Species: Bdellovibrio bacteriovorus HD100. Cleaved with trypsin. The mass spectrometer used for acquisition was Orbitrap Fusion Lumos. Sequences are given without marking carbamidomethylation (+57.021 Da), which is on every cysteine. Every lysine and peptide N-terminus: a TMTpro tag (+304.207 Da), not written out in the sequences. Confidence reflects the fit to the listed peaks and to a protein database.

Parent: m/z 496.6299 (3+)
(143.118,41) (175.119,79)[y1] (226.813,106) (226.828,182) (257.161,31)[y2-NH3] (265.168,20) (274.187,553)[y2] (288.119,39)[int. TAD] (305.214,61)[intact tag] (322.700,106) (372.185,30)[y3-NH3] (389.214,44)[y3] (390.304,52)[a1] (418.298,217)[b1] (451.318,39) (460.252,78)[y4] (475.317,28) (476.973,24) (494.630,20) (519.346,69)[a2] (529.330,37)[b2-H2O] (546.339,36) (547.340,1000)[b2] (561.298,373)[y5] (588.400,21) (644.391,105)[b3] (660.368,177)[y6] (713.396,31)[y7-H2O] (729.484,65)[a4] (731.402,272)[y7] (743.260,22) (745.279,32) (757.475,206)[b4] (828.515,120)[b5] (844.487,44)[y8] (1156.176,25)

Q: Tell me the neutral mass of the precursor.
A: 1486.868 Da; that is (m/z − 1.00728) times 3.

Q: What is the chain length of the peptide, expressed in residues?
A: Residue count: 11.

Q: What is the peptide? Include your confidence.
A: LEPLAVTADVR, probability 99%

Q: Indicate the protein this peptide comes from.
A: histidine kinase (asgA, Q6MI65), residues 296 to 306.

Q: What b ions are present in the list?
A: b1, b2, b3, b4 and b5.

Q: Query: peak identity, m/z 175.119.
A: mz=175.119; ion=y1; description=the last residue (R), charge 1+